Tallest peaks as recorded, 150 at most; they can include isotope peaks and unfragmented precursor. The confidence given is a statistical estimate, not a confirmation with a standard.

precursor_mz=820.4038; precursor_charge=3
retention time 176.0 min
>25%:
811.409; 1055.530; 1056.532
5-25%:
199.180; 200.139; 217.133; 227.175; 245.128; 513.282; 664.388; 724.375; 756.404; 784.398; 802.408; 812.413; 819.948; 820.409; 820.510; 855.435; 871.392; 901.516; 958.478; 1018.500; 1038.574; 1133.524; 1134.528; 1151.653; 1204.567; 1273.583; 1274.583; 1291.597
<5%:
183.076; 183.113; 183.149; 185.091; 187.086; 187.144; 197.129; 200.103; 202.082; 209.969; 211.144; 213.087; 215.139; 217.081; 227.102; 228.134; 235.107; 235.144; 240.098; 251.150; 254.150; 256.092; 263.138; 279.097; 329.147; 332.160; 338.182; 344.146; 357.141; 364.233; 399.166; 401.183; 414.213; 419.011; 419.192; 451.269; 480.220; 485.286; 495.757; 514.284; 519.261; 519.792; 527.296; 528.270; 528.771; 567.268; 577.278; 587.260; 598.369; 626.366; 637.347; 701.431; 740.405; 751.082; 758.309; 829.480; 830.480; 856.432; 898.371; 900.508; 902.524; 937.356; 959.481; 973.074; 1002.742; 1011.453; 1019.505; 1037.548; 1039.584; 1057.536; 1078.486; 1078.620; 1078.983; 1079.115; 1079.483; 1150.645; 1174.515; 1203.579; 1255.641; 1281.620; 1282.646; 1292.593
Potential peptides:
#1 VYLHLNDYDASLPFSSWIYR, probability 99%
Modified residues: none
Chemical formula: C117H163N27O32
Explained intensity: 63%
Cleavages seen: 16 of 19
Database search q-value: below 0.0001
Source protein: RNA polymerase sigma-70 factor, ECF subfamily (CT0502, Q8KF30)
Protein positions: 66-85
Matched peaks: int. LP-CO = 183.149 | int. LN-CO = 200.139 | int. LP = 211.144 | int. LN = 228.134 | int. FS = 235.107 | a2 = 235.144 | b2-H2O = 245.128 | int. LH = 251.150 | b2 = 263.138 | int. DY = 279.097 | int. PFS = 332.160 | y2 = 338.182 | int. LHL = 364.233 | int. YLH = 414.213 | int. PFSS = 419.192 | y3 = 451.269 | int. HLND = 480.220 | a4 = 485.286 | b4 = 513.282 | b4 iso1 = 514.284 | y8-H2O++ = 519.261 | int. YLHL = 527.296 | y8++ = 528.270 | y8++ iso1 = 528.771 | b9++ = 567.268 | a5 = 598.369 | b5 = 626.366 | y4 = 637.347 | y5 = 724.375 | b6 = 740.405 | y6 = 811.409 | y6 iso1 = 812.413 | p+++ = 820.409 | b7 = 855.435 | b7 iso1 = 856.432 | y7 = 958.478 | y7 iso1 = 959.481 | b8 = 1018.500 | b8 iso1 = 1019.505 | y8 = 1055.530 | y8 iso1 = 1056.532 | y8 iso2 = 1057.536 | b9 = 1133.524 | b9 iso1 = 1134.528 | b10 = 1204.567 | y10 = 1255.641 | b11-H2O = 1273.583 | b11-H2O iso1 = 1274.583 | b11 = 1291.597 | b11 iso1 = 1292.593

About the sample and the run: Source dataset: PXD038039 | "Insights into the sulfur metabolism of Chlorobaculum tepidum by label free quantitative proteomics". Sample: Chlorobaculum tepidum TLS. Conditions of this sample: material: whole cell lysate; time: 40 hours post incubation. Digestion: trypsin. Dissociation method: HCD.